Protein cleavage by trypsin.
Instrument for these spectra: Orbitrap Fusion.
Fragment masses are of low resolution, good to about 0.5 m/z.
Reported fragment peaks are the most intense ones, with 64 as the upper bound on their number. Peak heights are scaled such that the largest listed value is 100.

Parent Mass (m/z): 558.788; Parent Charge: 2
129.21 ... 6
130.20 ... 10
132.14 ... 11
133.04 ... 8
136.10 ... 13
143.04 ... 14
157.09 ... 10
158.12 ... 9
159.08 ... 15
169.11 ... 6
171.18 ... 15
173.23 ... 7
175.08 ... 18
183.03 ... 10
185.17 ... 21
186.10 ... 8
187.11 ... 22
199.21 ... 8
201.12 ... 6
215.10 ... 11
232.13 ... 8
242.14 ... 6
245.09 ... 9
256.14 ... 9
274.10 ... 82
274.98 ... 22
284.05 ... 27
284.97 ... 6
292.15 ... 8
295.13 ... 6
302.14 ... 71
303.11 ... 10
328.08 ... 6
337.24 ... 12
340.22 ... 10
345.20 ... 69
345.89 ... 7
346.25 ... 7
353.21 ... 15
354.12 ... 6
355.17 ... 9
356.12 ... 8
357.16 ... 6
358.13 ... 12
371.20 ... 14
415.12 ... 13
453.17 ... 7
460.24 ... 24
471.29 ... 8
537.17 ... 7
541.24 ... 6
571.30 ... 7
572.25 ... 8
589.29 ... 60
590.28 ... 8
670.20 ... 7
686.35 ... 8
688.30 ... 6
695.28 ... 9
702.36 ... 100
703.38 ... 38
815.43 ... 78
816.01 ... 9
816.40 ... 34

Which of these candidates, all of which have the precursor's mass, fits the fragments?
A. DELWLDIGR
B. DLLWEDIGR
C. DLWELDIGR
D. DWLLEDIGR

D fits best.

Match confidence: 99%
Fragment ions: 702.36 [y6]; 274.10 [a2]; 815.43 [y7]; 302.14 [b2]; 345.20 [y3]; 589.29 [y5]; 703.38 [y6 isotope]; 284.05 [b2-H2O]; 460.24 [y4]; 175.08 [y1]; 159.08 [immonium W]; 415.12 [b3]; 215.10 [y2-NH3]; 157.09 [y1-H2O]; 572.25 [y5-NH3]; 232.13 [y2]; 590.28 [y5 isotope]; 571.30 [y5-H2O]; 328.08 [y3-NH3]; 295.13 [y5++]